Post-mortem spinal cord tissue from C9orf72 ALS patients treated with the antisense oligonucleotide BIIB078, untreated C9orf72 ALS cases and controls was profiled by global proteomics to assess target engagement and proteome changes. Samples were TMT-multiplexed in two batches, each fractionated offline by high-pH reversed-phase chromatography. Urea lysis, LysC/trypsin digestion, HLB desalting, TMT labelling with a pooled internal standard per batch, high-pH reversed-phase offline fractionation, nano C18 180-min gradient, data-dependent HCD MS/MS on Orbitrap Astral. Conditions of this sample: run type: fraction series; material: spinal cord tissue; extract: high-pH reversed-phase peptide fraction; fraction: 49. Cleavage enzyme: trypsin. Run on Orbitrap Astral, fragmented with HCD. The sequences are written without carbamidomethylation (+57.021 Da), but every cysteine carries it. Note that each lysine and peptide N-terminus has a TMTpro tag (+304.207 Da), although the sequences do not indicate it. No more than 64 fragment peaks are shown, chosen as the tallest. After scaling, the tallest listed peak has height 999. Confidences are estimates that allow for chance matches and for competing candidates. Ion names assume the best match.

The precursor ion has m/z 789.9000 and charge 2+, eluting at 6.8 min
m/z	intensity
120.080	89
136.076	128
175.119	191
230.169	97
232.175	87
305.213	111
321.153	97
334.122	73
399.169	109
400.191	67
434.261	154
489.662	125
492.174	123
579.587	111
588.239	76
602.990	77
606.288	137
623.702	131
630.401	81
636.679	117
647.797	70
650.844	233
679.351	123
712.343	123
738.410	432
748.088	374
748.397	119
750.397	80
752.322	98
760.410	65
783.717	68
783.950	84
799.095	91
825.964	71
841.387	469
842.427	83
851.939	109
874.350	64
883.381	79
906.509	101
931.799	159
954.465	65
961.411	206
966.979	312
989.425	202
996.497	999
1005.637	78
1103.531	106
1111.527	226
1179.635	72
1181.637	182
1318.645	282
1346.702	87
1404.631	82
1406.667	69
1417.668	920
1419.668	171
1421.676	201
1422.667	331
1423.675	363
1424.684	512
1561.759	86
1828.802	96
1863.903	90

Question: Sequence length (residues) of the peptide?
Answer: Its length is 10 residues.

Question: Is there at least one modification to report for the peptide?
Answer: The answer is no.

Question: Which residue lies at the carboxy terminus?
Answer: R = arginine.

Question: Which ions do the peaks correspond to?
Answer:
- y1, 175.12
- y6, 738.41
- y8, 996.50
- y9, 1111.53
- b3, 712.34
- b4, 841.39
- b5, 954.47
- y2-NH3, 321.15
- imm(Y), 136.08
- cleaved tag, 305.21

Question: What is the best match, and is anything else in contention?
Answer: YDEEISSLYR (confidence 99%)

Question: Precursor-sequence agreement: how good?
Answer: Since the calculated m/z is 789.9022, the error works out to -2.8 ppm.